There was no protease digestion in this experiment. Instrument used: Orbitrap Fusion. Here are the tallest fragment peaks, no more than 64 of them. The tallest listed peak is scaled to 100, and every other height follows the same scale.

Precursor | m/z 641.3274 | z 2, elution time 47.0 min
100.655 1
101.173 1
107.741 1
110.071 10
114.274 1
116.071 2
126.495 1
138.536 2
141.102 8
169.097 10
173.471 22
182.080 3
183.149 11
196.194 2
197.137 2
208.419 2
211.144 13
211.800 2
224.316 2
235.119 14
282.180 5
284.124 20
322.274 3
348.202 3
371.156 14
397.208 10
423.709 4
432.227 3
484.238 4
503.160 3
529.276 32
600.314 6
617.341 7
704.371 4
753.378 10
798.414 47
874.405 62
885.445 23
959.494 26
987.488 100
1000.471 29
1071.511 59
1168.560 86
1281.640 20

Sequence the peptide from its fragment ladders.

In neutral form, the 2+ precursor at m/z 641.3274 has a mass of 1280.640 Da.

y series, C-terminal residue first, counted from water plus a proton (19.018):
y1 182.080: +163.062 = Y
y3 432.227: +250.147 = possibly H + L/I (order not shown)
y4 529.276: +97.049 = P
y5 600.314: +71.038 = A
y7 798.414: +198.100 = possibly P + T (order not shown)
y8 885.445: +87.031 = S
y9 1000.471: +115.026 = D
y10 1071.511: +71.040 = A
y11 1168.560: +97.049 = P
What remains between the final y ion and the whole peptide (MH+)? 113.09 = L/I

b-ion series, N-terminus onward, starting at 1.007 (a proton):
b2 211.144: +210.137 = possibly L/I + P (order not shown)
b3 282.180: +71.036 = A
b4 397.208: +115.028 = D
b5 484.238: +87.030 = S
b? 753.378: +269.140 = a gap of unknown composition
b? 987.488: +234.110 = possibly A + Y, or F + S, or H + P (order not shown)
The gap from the last b ion to the whole peptide (MH+, less water) is 276.15, which corresponds to possibly L/I + Y (order not shown)

Across the two ladders, b 987.488 to the complement of y 432.227: 137.06 = H
Across the two ladders, b 987.488 to the complement of y 182.080: 113.09 = L/I

That gives LPADS{198.100}APHLY; these steps do not settle the rest. Any L could be I.

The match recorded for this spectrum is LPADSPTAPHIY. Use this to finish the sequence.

PT accounts for the 198.100 gap (calc. 198.100).
The peptide's calculated mass is 1280.640 Da.

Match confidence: confident
Fragment matches: 110.071 imm. H, 141.102 int PA-CO, 169.097 int PA, 182.080 y1, 183.149 a2, 211.144 b2, 235.119 int PH, 282.180 b3, 284.124 int PAD, 348.202 int PHI, 371.156 int PADS, 397.208 b4, 432.227 y3, 484.238 b5, 529.276 y4, 600.314 y5, 617.341 int PTAPHI, 753.378 b8, 798.414 y7, 885.445 y8, 959.494 a10, 987.488 b10, 1000.471 y9, 1071.511 y10, 1168.560 y11, 1281.640 p